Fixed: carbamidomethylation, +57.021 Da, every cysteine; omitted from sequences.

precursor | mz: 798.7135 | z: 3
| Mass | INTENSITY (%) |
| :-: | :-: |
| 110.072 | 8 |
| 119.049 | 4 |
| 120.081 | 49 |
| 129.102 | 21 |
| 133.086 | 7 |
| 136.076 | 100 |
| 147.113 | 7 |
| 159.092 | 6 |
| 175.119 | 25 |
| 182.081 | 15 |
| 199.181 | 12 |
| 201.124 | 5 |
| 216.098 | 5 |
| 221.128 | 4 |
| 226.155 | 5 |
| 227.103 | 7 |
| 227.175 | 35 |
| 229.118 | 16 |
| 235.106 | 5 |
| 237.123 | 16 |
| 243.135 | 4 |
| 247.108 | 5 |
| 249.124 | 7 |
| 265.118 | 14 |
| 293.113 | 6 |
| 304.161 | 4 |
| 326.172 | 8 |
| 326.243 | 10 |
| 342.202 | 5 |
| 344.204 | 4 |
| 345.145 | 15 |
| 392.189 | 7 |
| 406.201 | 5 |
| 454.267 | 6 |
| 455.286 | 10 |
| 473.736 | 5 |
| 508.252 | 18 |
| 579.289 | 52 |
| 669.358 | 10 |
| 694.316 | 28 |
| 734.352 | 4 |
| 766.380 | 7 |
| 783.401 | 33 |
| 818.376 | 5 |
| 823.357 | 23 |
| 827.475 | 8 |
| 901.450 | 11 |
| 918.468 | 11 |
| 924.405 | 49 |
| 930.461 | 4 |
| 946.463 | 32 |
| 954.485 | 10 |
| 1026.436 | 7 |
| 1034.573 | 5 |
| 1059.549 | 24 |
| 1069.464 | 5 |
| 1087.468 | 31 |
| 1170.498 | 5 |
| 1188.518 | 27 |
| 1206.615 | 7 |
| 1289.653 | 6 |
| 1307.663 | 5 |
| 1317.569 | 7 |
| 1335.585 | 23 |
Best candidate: KPEVSQNYLFTYTEDAGFER (confident)
PTMs: none; Formula: C108H156N26O36; Bond coverage: 15 of 19; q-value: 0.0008; Neutral mass: 2393.119 Da
Ion assignments:
mz,ion
120.081,immonium F
136.076,immonium Y
175.119,y1
201.124,int. EV-28
216.098,int. SQ
221.128,int. FT-28
226.155,b2
227.103,int. PE
229.118,int. EV
237.123,int. TY-28
247.108,int. TY-18
249.124,int. FT
265.118,int. TY
304.161,y2
326.172,int. PEV
454.267,b4
473.736,b8^2
508.252,y4
579.289,y5
669.358,b6
694.316,y6
766.380,b7-17
783.401,b7
823.357,y7
918.468,a8
924.405,y8
946.463,b8
1059.549,b9
1069.464,y9-18
1087.468,y9
1170.498,y10-18
1188.518,y10
1206.615,b10
1289.653,b11-18
1307.663,b11
1317.569,y11-18
1335.585,y11

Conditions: Species listed for the study: Spodoptera frugiperda and Trichoplusia ni. The protein sample was treated with trypsin for digestion. Fragment m/z values are singly charged equivalents where a charge could be assigned, and as recorded otherwise.